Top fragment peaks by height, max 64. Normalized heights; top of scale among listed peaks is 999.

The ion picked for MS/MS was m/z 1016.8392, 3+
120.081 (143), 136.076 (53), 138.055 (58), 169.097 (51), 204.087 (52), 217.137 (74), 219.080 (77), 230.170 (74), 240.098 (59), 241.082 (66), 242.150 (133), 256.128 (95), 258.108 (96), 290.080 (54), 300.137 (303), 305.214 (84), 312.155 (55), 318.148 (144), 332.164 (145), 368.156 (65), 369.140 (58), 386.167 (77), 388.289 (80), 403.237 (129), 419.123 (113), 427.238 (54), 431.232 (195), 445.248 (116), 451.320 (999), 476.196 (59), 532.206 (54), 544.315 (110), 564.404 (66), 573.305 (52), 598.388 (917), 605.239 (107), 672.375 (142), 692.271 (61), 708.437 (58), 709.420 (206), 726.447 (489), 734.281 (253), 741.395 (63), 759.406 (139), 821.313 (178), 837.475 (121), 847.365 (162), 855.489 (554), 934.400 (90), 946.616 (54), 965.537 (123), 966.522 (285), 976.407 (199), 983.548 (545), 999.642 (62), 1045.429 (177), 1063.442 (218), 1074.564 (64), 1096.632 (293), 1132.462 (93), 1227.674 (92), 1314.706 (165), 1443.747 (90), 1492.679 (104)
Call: VSMILQSPAFC(cam)EELESMIQEQFK(tmtpro)
How sure: firm
Chemical formula: C128[13C]7H215N29[15N]2O42S3 | Matched intensity: 80% | Cleavages seen: 16 of 22 | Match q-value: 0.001 | Protein's organism: Rattus norvegicus | Precursor neutral mass: 3047.496 Da | Order not fixed by the main ion series: V1-M3, P8-F10, C11-E13
What each peak is: 451.320 is y(1)+, 598.388 is y(2)+, 726.447 is y(3)+, 855.489 is y(4)+, 983.548 is y(5)+, 1096.632 is y(6)+, 1227.674 is y(7)+, 1314.706 is y(8)+, 1443.747 is y(9)+, 318.148 is b(3)+, 431.232 is b(4)+, 544.315 is b(5)+, 672.375 is b(6)+, 759.406 is b(7)+, 1074.564 is b(10)+, 1492.679 is b(13)+, 708.437 is y(3)-H2O+, 709.420 is y(3)-NH3+, 837.475 is y(4)-H2O+, 965.537 is y(5)-H2O+, 966.522 is y(5)-NH3+, 169.097 is b(2)-H2O+, 300.137 is b(3)-H2O+, 741.395 is b(7)-H2O+, 403.237 is a(4)+, 219.080 is int SM, 240.098 is int QE-H2O, 242.150 is int LQ, 256.128 is int SPA, 258.108 is int QE, 290.080 is int C(cam)E, 332.164 is int SMI, 368.156 is int QEQ-H2O, 386.167 is int QEQ, 419.123 is int C(cam)EE, 445.248 is int SMIL, 476.196 is int PAFC(cam), 532.206 is int C(cam)EEL, 605.239 is int PAFC(cam)E, 734.281 is int PAFC(cam)EE, 120.081 is F immonium, 305.214 is tag ion

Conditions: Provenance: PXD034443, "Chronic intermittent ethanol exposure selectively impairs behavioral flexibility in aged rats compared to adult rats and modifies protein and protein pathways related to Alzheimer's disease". The sample originates from Rattus norvegicus. Sample details: material: hippocampus; time: young adult (8 weeks old at start); tmt mix: ethanol gavage and water gavage rats; fraction: 24. Enzymatic digestion was performed using trypsin. Measured on Q Exactive HF.